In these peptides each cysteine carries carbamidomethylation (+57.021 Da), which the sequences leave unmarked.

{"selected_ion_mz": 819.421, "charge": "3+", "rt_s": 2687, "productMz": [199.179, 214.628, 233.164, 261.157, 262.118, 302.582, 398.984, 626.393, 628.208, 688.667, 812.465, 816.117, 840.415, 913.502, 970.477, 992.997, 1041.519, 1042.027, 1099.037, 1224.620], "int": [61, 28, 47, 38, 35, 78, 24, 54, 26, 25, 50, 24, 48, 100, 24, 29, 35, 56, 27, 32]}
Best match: IFNPPKEEMKDDVTGEPLIQR
How sure: very likely
Modifications: none | Share of listed intensity explained: 57% | Bonds covered: 6 of 20 | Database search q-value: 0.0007 | Protein's organism: Aspergillus brasiliensis | Precursor neutral mass: 2455.241 Da | Residues whose order the peaks leave open: I1-F2, P5-V13, G15-E16, P17-R21
Ions assigned:
626.393: y5
812.465: y7
913.502: y8
992.997: y17^2
1041.519: y18^2
261.157: b2
1224.620: y11-H2O
233.164: a2
262.118: internal FN
1042.027: y18^2+i

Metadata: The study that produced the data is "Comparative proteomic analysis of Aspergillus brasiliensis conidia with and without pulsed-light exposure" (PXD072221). Species: Aspergillus brasiliensis CBS 101740. Proteins briefly migrated in SDS-PAGE, excised as a single band, cysteines alkylated, trypsin digested; label-free LC-MS/MS on a Q Exactive HF. Conditions of this sample: strain: CBS 101740; material: conidia; treatment: untreated control; dose: 0 J/cm2. Protease for the digest: trypsin. Acquisition instrument: Q Exactive HF.